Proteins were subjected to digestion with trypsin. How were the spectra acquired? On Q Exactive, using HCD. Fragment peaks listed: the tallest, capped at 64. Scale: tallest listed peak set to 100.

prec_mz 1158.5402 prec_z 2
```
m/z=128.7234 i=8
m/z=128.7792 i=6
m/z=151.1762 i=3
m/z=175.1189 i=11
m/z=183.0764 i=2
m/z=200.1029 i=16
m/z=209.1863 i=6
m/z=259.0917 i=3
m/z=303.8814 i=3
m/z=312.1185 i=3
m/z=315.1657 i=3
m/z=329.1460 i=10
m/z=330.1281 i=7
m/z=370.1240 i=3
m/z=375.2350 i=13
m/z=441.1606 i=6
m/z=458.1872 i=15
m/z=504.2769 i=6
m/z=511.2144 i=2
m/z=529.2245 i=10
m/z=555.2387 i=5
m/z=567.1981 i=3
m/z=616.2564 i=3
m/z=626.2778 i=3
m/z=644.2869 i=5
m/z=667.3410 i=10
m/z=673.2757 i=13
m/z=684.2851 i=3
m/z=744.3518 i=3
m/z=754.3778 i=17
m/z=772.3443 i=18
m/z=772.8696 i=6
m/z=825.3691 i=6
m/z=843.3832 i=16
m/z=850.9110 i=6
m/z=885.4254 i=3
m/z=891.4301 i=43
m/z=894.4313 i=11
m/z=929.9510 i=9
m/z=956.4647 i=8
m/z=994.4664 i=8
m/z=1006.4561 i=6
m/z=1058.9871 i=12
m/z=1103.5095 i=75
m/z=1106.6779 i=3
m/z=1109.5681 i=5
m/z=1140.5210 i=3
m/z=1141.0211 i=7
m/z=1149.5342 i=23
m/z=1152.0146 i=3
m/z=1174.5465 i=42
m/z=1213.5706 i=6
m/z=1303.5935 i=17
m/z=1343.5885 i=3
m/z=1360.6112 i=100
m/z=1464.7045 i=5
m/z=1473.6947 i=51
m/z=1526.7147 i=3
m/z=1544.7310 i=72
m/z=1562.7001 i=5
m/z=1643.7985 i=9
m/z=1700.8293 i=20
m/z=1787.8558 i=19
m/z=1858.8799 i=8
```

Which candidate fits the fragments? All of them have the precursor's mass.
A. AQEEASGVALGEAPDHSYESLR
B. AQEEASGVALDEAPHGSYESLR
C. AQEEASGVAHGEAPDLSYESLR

Best fit: A

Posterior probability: 99%
Explained peaks: {"y1": 175.1189, "b2-NH3": 183.0764, "b2": 200.1029, "int(EE)": 259.0917, "b3-NH3": 312.1185, "int(ASGV)": 315.1657, "b3": 329.1460, "int(EEA)": 330.1281, "y3": 375.2350, "b4-NH3": 441.1606, "b4": 458.1872, "y4": 504.2769, "b5-H2O": 511.2144, "b5": 529.2245, "b6": 616.2564, "y5": 667.3410, "b7": 673.2757, "a8": 744.3518, "y6": 754.3778, "b8": 772.3443, "y14 2+": 772.8696, "b17 2+": 825.3691, "b9": 843.3832, "y16 2+": 850.9110, "y17-H2O 2+": 885.4254, "y7": 891.4301, "y17 2+": 894.4313, "y18 2+": 929.9510, "b10": 956.4647, "y19 2+": 994.4664, "y8": 1006.4561, "y20 2+": 1058.9871, "y9": 1103.5095, "prec-H2O 2+": 1149.5342, "y10": 1174.5465, "b13": 1213.5706, "y11": 1303.5935, "y12-NH3": 1343.5885, "y12": 1360.6112, "y13": 1473.6947, "y14-H2O": 1526.7147, "y14": 1544.7310, "b16": 1562.7001, "y15": 1643.7985, "y16": 1700.8293, "y17": 1787.8558, "y18": 1858.8799}